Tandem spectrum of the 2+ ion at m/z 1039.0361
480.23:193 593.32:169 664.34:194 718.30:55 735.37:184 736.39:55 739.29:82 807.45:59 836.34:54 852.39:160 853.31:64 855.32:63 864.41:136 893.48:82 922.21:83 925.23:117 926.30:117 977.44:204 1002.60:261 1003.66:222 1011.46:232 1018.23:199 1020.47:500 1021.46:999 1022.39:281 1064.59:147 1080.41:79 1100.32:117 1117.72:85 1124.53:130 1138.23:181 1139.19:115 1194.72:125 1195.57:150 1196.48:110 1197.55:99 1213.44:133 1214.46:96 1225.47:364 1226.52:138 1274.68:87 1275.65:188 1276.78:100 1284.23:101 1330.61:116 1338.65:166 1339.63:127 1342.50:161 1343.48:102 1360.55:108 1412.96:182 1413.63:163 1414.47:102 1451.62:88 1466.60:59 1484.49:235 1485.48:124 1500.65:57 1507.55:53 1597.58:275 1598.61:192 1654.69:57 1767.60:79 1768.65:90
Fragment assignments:
* 480.23 = y4
* 593.32 = y5 +L
* 664.34 = y6 +A
* 735.37 = y7 +A
* 864.41 = y8 +E
* 977.44 = y9 +L
* 1124.53 = y10 +M[+15.9949]
* 1225.47 = y11 +T
* 1338.65 = y12 +I
* 1451.62 = y13 +L
* 855.32 = y15++ +EE
* 739.29 = b6
* 852.39 = b7 +I
* 1100.32 = b9 +TM[+15.9949]
* 1213.44 = b10 +L
* 1342.50 = b11 +E
* 1413.63 = b12 +A
* 1484.49 = b13 +A
* 1597.58 = b14 +L
* 1654.69 = b15 +G
* 718.30 = y7-NH3
* 1195.57 = b10-H2O
* 1466.60 = b13-H2O
* 736.39 = y7 isotope
* 853.31 = b7 isotope
* 1196.48 = b10-H2O isotope
* 1214.46 = b10 isotope
* 1226.52 = y11 isotope
* 1339.63 = y12 isotope
* 1343.48 = b11 isotope
* 1414.47 = b12 isotope
* 1485.48 = b13 isotope
* 1598.61 = b14 isotope
Leading candidate: GYFEELITM[+15.9949]LEAALGLER[+6.0201] (99%)
Mods: oxidation on M9 and a heavy SILAC label on R18 | Chemical formula: C87[13C]6H147N21O30S | Theoretical neutral mass: 2076.0545 Da | Precursor mass error: +1.5 ppm | Intensity explained: 47% | Protein's organism: Homo sapiens | Neutral mass: 2076.058 Da

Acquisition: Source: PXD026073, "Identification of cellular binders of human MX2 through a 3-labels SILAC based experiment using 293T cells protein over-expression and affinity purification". The sample was prepared from Homo sapiens. The peptides result from digestion with trypsin. The data come from LTQ Orbitrap Velos. Fragments were measured at unit resolution, so match them within 0.5 m/z.